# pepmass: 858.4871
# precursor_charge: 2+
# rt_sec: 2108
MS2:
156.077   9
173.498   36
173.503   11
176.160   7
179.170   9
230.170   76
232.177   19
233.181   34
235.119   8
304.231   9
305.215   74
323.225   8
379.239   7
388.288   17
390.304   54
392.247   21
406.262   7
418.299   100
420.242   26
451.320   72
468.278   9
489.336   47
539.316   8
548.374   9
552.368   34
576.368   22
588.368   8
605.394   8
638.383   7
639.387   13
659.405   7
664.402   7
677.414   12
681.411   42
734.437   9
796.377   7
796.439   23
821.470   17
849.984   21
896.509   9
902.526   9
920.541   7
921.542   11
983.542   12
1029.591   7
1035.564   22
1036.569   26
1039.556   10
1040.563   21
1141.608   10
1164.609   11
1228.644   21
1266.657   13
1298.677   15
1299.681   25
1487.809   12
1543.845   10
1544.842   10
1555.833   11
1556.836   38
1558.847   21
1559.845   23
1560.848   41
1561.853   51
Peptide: (tmtpro)-LASTGSVDETK(tmtpro)
Conf.: 0.99
Alternative assignments: -
Modifications: a TMTpro tag on the N-terminus and a TMTpro tag on K11
Elemental formula: C61[13C]14H128N14[15N]4O26
Calculated mass: 1714.9598 Da
Precursor mass error: -0.1 ppm
Explained intensity: 46%
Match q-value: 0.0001
Source protein: BTB/POZ domain-containing protein 8 (Btbd8, D4A0X3)
Protein positions: 725-735
Measured neutral mass: 1714.960 Da
Order not fixed by the main ion series: none
Interpreted peaks: y1 at 451.320, y2 at 552.368, y3 at 681.411, y4 at 796.439, y7 at 1039.556, y10 at 1298.677, b1 at 418.299, b2 at 489.336, b3 at 576.368, b4 at 677.414, b5 at 734.437, b6 at 821.470, b7 at 920.541, b8 at 1035.564, b9 at 1164.609, b4-H2O at 659.405, b7-H2O at 902.526, a1 at 390.304, a3 at 548.374, intact tag at 305.215, b8 iso1 at 1036.569

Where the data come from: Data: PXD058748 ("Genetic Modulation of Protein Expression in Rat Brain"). The analysed material came from Rattus norvegicus. Conditions of this sample: material: whole brain. The protease here was trypsin. The instrument in this experiment was Orbitrap Fusion; ions were fragmented by HCD.